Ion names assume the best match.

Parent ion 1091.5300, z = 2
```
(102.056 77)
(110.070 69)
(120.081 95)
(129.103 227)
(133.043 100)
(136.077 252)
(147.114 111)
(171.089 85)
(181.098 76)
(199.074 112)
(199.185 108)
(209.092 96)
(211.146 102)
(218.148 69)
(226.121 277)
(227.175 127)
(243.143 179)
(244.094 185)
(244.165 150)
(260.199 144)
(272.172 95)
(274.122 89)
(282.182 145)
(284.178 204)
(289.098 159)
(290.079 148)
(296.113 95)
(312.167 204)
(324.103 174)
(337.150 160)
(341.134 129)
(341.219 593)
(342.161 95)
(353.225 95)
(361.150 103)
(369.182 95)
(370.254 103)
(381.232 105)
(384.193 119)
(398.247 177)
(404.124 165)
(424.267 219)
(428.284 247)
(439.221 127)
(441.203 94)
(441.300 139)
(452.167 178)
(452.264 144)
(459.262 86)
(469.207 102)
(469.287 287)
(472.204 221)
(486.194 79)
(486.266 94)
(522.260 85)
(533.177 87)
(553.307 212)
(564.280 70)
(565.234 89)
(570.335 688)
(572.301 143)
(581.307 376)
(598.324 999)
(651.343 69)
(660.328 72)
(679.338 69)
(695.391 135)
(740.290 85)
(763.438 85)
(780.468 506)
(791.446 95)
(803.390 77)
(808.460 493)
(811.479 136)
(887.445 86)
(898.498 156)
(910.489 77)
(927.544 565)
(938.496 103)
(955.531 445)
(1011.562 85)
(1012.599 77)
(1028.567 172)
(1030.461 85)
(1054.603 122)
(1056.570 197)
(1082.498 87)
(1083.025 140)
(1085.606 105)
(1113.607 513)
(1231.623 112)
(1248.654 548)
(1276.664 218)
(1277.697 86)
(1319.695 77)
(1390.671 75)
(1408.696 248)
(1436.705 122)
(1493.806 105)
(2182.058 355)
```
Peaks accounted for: 260.199 is y2 +KI | 398.247 is b4 | 469.287 is b5 +A | 598.324 is b6 +E | 695.391 is b7 +P | 808.460 is b8 +L | 955.531 is b9 +F | 1056.570 is b10 +T | 1113.607 is b11 +G | 1276.664 is b12 +Y | 1436.705 is b13 +C[Carbamidomethyl] | 452.264 is b5-NH3 | 581.307 is b6-NH3 | 791.446 is b8-NH3 | 938.496 is b9-NH3 | 370.254 is a4 | 570.335 is a6 | 780.468 is a8 | 927.544 is a9 | 1085.606 is a11 | 1408.696 is a13 | 1083.025 is prec-NH3++ | 2182.058 is prec | 404.124 is internal C[Carbamidomethyl]EN | 459.262 is internal PLFT | 469.207 is internal FTGY | 679.338 is internal PLFTGY | 102.056 is imm(E) | 120.081 is imm(F) | 133.043 is imm(C(cam)) | 136.077 is imm(Y)
Best match: RGIAAEPLFTGYC[Carbamidomethyl]ENENKI
Assignment confidence: 0.99
Also possible: none found
Modified residues: carbamidomethylation on C13; Formula: C95H148N26O31S; Theoretical neutral mass: 2181.0525 Da; Bond coverage: 11 of 18; Protein: Beta-hexosaminidase (HEXB, G1SNQ8); Protein's organism: Oryctolagus cuniculus

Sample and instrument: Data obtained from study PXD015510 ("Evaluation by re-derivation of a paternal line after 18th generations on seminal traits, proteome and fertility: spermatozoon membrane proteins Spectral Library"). In terms of species, the sample is from Oryctolagus cuniculus cuniculus. Recorded for this sample: strain: paternal line R; material: spermatozoa. Digestion protease: trypsin. Instrument: TripleTOF 5600.